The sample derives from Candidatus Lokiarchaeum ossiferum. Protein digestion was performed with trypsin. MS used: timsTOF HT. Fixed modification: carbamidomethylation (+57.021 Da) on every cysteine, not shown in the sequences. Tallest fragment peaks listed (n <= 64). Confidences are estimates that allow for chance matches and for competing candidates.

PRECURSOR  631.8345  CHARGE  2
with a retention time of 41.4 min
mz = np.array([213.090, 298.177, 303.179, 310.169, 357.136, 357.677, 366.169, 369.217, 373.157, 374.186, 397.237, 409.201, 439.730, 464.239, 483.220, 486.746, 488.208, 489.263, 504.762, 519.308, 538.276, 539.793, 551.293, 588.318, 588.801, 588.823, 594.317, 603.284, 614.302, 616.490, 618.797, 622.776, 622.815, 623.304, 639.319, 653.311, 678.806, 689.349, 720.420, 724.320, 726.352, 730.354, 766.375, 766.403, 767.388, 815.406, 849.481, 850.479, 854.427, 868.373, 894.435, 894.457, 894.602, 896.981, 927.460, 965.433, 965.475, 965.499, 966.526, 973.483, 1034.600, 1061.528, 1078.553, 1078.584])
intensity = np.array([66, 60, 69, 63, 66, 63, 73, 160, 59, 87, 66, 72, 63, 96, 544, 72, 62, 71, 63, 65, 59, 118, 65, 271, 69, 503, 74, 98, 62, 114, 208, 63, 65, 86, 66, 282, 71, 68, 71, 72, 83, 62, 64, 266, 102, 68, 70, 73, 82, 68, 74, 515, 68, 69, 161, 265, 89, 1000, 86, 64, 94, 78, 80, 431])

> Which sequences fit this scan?
SPIAQLDEVYK
Estimated confidence: very strong
Close rivals: none found

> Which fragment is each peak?
653.311 [y5], 766.403 [y6], 894.457 [y7], 965.499 [y8], 1078.584 [y9], 539.793 [y9 2+], 588.318 [y10 2+], 298.177 [b3], 369.217 [b4], 854.427 [b8]